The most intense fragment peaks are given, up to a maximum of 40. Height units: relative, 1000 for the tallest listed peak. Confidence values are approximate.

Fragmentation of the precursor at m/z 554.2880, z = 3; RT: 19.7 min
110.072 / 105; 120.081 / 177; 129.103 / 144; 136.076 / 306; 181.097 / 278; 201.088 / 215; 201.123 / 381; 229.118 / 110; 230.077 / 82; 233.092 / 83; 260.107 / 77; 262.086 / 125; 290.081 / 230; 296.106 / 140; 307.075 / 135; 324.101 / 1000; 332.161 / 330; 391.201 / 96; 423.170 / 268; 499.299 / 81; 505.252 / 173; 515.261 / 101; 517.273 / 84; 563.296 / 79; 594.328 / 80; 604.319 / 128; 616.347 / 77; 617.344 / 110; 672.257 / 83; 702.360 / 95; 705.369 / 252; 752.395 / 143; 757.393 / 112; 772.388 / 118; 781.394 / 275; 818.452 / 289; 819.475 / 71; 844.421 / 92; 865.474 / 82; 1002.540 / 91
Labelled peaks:
  752.395 y7
  865.474 y8
  1002.540 y9
  702.360 y13^2
  781.394 y15^2
  772.388 y15-18^2
  129.103 a2
  110.072 imm H
  136.076 imm Y
Best candidate: VGTC[Carbamidomethyl]AGLHIYNLGTGK
Match confidence: 90%
Modified residues: carbamidomethylation on C4
Calculated mass: 1659.8403 Da
Error: +1.1 ppm
Cleavages seen: 5 of 15
Organism: Vibrio cholerae

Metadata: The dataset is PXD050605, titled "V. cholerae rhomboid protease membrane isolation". The analysed material came from Vibrio cholerae O1 biovar El Tor str. N16961. Conditions of this sample: strain: N16961; material: membrane fraction; fraction: gel band 10. Proteins were cut into peptides with trypsin. The spectra were recorded on Orbitrap Fusion Lumos.